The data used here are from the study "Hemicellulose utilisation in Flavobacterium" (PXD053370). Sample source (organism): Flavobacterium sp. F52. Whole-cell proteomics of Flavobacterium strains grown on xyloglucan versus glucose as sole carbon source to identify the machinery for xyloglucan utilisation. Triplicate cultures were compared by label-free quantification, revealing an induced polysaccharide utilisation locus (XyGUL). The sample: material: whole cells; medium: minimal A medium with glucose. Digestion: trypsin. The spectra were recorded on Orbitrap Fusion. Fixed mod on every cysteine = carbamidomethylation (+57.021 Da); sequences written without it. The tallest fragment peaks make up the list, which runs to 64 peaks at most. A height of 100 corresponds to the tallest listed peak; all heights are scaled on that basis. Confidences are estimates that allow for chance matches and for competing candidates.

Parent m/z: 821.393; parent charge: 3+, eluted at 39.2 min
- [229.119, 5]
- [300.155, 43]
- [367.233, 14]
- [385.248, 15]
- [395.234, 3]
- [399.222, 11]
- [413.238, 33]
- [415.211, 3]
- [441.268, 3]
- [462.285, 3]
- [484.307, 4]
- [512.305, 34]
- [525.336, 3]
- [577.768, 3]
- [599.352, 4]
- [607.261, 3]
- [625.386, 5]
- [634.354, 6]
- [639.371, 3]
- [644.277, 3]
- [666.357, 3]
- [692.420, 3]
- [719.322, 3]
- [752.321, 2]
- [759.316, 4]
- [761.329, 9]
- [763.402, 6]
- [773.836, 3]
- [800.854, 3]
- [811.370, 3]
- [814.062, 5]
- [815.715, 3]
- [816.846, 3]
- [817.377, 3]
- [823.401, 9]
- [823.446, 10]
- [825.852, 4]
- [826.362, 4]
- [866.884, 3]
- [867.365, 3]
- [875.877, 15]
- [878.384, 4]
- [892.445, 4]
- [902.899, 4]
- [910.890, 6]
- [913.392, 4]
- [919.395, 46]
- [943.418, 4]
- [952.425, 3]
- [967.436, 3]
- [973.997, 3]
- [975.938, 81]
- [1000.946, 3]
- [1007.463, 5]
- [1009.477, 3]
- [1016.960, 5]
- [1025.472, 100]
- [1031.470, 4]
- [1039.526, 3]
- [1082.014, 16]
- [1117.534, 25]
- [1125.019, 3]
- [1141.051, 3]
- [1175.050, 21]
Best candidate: IDAIVISTQHDDFDTEAEMLAK (confidence 98%)
Explained intensity: 76%
Cleavages seen: 12 of 21
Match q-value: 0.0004
Order not fixed by the main ion series: T8-Q9, H10-D12, T15-E18, M19-K22
Explained peaks:
* 229.119 = b2
* 300.155 = b3
* 395.234 = b4-18
* 399.222 = internal-DAIV
* 413.238 = b4
* 484.307 = a5
* 512.305 = b5
* 577.768 = y10^2
* 625.386 = b6
* 752.321 = y13-18^2
* 761.329 = y13^2
* 815.715 = parent-17^3
* 816.846 = y14-17^2
* 866.884 = y15-18^2
* 867.365 = y15-17^2
* 875.877 = y15^2
* 892.445 = y8
* 910.890 = y16-17^2
* 919.395 = y16^2
* 967.436 = y17-17^2
* 975.938 = y17^2
* 1000.946 = b18^2
* 1007.463 = y9
* 1016.960 = y18-17^2
* 1025.472 = y18^2
* 1082.014 = y19^2
* 1117.534 = y20^2
* 1175.050 = y21^2